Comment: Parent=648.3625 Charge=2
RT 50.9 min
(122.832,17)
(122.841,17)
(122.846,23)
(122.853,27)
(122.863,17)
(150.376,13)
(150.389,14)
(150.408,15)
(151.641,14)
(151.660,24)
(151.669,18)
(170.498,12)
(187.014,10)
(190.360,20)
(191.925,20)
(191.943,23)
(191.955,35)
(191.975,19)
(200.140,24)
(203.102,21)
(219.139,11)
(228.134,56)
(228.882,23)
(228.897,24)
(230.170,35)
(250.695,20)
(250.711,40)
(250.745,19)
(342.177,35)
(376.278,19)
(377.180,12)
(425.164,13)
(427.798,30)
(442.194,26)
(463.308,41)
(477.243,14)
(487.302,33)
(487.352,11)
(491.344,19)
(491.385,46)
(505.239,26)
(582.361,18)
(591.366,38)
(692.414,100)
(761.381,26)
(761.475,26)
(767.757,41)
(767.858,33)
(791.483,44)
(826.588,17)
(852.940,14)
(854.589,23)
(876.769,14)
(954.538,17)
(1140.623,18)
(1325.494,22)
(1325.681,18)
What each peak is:
376.278,y1 +K[+229.1629]
463.308,y2 +S
591.366,y3 +Q
692.414,y4 +T
791.483,y5 +V
954.538,y6 +Y
228.134,b2 +NL
342.177,b3 +N
505.239,b4 +Y
200.140,a2
477.243,a4
377.180,int NYV
230.170,cleaved tag
Candidates, best first:
  NLNYVTQSK[+229.1629]	0.99
Molecular formula: C54[13C]4H95N14[15N]O18
Protein: MarR family transcriptional regulator (BWR10_03455, A0A0E3D1S0)
Protein positions: 76-84
Species: Lacticaseibacillus rhamnosus
Stretches of unproven order: N1-L2

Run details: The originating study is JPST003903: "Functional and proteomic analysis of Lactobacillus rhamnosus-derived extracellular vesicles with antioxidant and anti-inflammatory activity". Taxon: Lacticaseibacillus rhamnosus. Experimental condition: strain: BS-Pro-8 (KCTC 15876BP); material: bacterial vesicles (extracellular vesicles and cell-derived vesicles, pooled); method: TMT 6-plex, nano-LC C18, Orbitrap Exploris 480; tmt channels: extracellular vesicles and cell-derived vesicles. The proteins were cleaved with trypsin. Tandem mass spectra were obtained by HCD.